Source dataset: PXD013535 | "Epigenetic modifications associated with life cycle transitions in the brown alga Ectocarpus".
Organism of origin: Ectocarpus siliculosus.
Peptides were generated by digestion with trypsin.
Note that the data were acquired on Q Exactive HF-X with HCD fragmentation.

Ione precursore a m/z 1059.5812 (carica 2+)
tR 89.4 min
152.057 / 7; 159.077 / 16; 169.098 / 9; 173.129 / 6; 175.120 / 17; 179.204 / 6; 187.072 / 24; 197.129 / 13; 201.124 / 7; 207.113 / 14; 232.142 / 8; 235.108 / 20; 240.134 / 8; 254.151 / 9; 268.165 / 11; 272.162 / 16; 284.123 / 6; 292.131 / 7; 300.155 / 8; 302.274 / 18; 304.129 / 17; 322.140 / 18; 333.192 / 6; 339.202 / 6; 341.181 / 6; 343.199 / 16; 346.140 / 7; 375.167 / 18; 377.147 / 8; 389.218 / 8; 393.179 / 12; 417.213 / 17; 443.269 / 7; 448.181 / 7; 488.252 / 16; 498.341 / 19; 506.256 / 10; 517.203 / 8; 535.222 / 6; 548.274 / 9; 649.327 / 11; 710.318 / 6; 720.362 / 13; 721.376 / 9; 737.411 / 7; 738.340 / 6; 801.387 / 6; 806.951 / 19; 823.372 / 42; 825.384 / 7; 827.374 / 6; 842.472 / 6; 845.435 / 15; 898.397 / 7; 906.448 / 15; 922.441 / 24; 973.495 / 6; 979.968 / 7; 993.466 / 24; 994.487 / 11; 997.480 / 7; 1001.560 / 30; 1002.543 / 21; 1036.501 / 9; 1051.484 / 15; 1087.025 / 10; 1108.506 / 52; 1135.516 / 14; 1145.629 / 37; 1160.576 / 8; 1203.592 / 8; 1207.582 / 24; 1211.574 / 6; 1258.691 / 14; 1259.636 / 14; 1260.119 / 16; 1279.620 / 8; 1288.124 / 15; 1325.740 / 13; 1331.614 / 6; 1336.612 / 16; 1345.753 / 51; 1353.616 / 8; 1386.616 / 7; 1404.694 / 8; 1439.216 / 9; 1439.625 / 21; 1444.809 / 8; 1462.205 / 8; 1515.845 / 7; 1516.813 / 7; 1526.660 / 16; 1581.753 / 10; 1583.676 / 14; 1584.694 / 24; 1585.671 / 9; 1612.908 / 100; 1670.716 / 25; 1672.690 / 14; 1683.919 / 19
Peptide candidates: {"YASIAPAVSLSGPTSFAPLIR": 0.99}
Chemical formula: C98H156N24O28
Precursor error: -2.0 ppm
Matched intensity: 36%
Bond coverage: 12 of 20
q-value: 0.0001
From protein: U-box domain-containing protein (Esi_0002_0265, D7FQB4)
Residues: 186-206
Organism: Ectocarpus siliculosus
Annotated peaks:
- 175.120: y1
- 207.113: a2
- 235.108: b2
- 240.134: int APA
- 254.151: int ASI-H2O
- 268.165: int PAV
- 272.162: int ASI
- 304.129: b3-H2O
- 322.140: b3
- 339.202: int APAV
- 343.199: int ASIA
- 417.213: b4-H2O
- 488.252: b5-H2O
- 498.341: y4
- 506.256: b5
- 806.951: y16^2
- 842.472: y17^2
- 1001.560: y9
- 1145.629: y11
- 1258.691: y12
- 1345.753: y13
- 1444.809: y14
- 1515.845: y15
- 1612.908: y16
- 1683.919: y17